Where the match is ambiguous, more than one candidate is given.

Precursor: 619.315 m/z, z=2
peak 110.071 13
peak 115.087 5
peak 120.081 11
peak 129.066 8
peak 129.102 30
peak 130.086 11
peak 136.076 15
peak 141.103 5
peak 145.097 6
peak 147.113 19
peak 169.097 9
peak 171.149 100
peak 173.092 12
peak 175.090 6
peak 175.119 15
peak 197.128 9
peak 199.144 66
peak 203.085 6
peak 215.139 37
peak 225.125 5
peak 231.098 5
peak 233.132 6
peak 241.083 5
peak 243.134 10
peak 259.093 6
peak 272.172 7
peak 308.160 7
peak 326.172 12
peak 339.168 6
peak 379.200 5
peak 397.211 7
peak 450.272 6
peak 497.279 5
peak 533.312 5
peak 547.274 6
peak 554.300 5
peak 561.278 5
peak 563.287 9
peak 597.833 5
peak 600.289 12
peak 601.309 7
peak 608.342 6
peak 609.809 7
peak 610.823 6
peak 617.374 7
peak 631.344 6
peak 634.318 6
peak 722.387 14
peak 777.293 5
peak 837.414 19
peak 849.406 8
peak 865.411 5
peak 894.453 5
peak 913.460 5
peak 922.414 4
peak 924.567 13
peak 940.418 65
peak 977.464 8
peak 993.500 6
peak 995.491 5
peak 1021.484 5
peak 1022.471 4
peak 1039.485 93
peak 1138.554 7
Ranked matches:
* VVVCDNGTGFVK 0.99
Chemical formula: C54H88N14O17S | Calculated mass: 1236.6173 Da | Order taken from the database: G7-T8, G9-V11
Assignments:
peak 110.071 13 ?
peak 115.087 5 ?
peak 120.081 11 Imm-F
peak 129.066 8 ?
peak 129.102 30 y1-H2O
peak 130.086 11 y1-NH3
peak 136.076 15 ?
peak 141.103 5 ?
peak 145.097 6 ?
peak 147.113 19 y1
peak 169.097 9 ?
peak 171.149 100 a2
peak 173.092 12 ?
peak 175.090 6 int(VC-CO)
peak 175.119 15 ?
peak 197.128 9 ?
peak 199.144 66 b2
peak 203.085 6 int(VC)
peak 215.139 37 ?
peak 225.125 5 ?
peak 231.098 5 ?
peak 233.132 6 ?
peak 241.083 5 ?
peak 243.134 10 ?
peak 259.093 6 ?
peak 272.172 7 ?
peak 308.160 7 ?
peak 326.172 12 ?
peak 339.168 6 ?
peak 379.200 5 ?
peak 397.211 7 ?
peak 450.272 6 y4
peak 497.279 5 ?
peak 533.312 5 y5-H2O
peak 547.274 6 ?
peak 554.300 5 ?
peak 561.278 5 ?
peak 563.287 9 ?
peak 597.833 5 ?
peak 600.289 12 ?
peak 601.309 7 ?
peak 608.342 6 y6
peak 609.809 7 ?
peak 610.823 6 ?
peak 617.374 7 ?
peak 631.344 6 ?
peak 634.318 6 ?
peak 722.387 14 y7
peak 777.293 5 ?
peak 837.414 19 y8
peak 849.406 8 ?
peak 865.411 5 ?
peak 894.453 5 ?
peak 913.460 5 ?
peak 922.414 4 y9-H2O
peak 924.567 13 ?
peak 940.418 65 y9
peak 977.464 8 ?
peak 993.500 6 ?
peak 995.491 5 ?
peak 1021.484 5 y10-H2O
peak 1022.471 4 y10-NH3
peak 1039.485 93 y10
peak 1138.554 7 y11

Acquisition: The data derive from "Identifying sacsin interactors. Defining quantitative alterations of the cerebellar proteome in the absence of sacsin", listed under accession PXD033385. Species in the dataset: Homo sapiens and Mus musculus. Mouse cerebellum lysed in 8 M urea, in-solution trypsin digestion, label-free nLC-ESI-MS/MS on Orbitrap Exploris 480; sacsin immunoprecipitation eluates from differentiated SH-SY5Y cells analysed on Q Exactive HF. Conditions of this sample: strain: C57BL/6; material: cerebellum; genotype: wild type; extract: whole tissue lysate (8 M urea); method: Orbitrap Exploris 480. The protease here was trypsin. The technique used to fragment the peptides was HCD.